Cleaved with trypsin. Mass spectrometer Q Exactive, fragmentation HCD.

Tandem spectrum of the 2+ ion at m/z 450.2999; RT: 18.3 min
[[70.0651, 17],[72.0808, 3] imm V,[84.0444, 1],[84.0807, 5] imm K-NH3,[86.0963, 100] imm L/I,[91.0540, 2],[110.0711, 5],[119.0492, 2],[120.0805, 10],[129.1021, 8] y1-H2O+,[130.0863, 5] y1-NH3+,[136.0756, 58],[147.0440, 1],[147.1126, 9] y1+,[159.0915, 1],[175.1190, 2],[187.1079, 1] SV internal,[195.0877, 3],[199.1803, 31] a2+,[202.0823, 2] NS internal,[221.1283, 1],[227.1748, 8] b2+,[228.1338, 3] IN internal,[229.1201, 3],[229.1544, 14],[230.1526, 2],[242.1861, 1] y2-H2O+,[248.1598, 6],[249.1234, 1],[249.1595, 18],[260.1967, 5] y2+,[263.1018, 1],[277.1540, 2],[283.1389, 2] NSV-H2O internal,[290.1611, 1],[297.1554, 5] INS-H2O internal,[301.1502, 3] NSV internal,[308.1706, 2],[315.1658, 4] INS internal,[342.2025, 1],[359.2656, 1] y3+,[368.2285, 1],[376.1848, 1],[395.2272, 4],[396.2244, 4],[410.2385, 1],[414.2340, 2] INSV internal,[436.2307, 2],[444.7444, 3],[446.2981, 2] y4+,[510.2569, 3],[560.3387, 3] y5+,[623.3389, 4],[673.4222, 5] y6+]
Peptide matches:
* LLINSVIK (0.99)
Calculated mass: 898.5852 Da | Precursor error: +0.1 ppm | Intensity explained: 54% | Residues the ladder does not order: none